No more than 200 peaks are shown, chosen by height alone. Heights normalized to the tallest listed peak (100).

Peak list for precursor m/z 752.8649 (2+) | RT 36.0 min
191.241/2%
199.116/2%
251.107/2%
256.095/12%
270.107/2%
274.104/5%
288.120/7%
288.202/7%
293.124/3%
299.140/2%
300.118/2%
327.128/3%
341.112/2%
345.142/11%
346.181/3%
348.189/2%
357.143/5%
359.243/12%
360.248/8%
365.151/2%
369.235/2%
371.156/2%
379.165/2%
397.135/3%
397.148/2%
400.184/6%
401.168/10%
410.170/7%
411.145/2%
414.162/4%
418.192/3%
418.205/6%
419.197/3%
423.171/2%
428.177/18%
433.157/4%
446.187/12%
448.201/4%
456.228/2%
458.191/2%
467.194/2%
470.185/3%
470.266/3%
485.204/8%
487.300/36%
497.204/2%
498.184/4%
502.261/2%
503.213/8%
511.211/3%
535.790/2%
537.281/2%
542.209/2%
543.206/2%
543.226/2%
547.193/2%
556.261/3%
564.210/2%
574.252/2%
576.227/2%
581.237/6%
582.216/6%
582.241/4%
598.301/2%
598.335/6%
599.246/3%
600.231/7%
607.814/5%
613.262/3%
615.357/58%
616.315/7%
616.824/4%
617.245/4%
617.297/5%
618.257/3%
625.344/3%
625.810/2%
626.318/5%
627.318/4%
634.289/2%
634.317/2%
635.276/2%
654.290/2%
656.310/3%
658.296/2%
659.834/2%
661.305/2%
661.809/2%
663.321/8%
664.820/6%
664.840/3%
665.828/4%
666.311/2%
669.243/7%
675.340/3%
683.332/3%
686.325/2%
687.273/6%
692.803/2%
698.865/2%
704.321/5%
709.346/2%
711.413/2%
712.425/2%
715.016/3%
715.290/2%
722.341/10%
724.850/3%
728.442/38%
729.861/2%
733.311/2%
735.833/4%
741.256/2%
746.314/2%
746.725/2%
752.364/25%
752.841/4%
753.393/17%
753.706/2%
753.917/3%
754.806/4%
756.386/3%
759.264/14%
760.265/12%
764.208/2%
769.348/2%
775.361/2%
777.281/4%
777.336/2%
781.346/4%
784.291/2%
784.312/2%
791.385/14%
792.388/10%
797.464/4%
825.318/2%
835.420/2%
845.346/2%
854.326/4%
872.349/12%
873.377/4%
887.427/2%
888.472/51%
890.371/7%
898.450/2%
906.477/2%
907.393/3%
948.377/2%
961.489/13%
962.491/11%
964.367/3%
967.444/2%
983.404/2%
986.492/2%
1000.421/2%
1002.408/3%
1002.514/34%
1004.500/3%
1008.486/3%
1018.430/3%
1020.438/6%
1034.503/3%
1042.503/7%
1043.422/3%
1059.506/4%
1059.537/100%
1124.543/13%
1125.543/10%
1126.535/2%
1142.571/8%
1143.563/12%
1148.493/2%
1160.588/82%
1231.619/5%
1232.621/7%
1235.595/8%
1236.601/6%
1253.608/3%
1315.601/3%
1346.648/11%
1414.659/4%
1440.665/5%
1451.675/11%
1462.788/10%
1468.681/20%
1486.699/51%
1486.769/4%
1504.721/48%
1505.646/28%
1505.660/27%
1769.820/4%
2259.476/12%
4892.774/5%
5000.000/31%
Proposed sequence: GTDATGNC[+57.0215]LQQALR [very high, 99%]
Modified residues: carbamidomethylation on C8; Calculated monoisotopic mass: 1503.7100 Da; Intensity explained: 49%; Backbone bonds with an ion: 11 of 13; Measured neutral mass: 1503.715 Da; Residues whose order the peaks leave open: G1-T2, L13-R14
Fragment assignments: [(288.202, "y2"), (359.243, "y3"), (487.300, "y4"), (615.357, "y5"), (728.442, "y6"), (888.472, "y7"), (1002.514, "y8"), (1059.537, "y9"), (1160.588, "y10"), (1231.619, "y11"), (616.315, "y11^2"), (1346.648, "y12"), (274.104, "b3"), (345.142, "b4"), (446.187, "b5"), (503.213, "b6"), (617.245, "b7"), (777.281, "b8"), (890.371, "b9"), (1018.430, "b10"), (470.266, "y4-NH3"), (598.335, "y5-NH3"), (711.413, "y6-NH3"), (1042.503, "y9-NH3"), (1142.571, "y10-H2O"), (1143.563, "y10-NH3"), (664.820, "y12-H2O^2"), (256.095, "b3-H2O"), (327.128, "b4-H2O"), (428.177, "b5-H2O"), (485.204, "b6-H2O"), (599.246, "b7-H2O"), (600.231, "b7-NH3"), (759.264, "b8-H2O"), (872.349, "b9-H2O"), (1000.421, "b10-H2O"), (418.192, "a5"), (1504.721, "precursor"), (270.107, "internal TDA-H2O"), (288.120, "internal TDA"), (760.265, "b8-H2O iso1"), (1232.621, "y11 iso1")]

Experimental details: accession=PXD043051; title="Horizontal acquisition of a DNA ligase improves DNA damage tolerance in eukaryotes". Material from Adineta vaga was analysed. The sample: material: whole animal soluble protein extract. The protease here was trypsin. MS instrument: timsTOF Pro.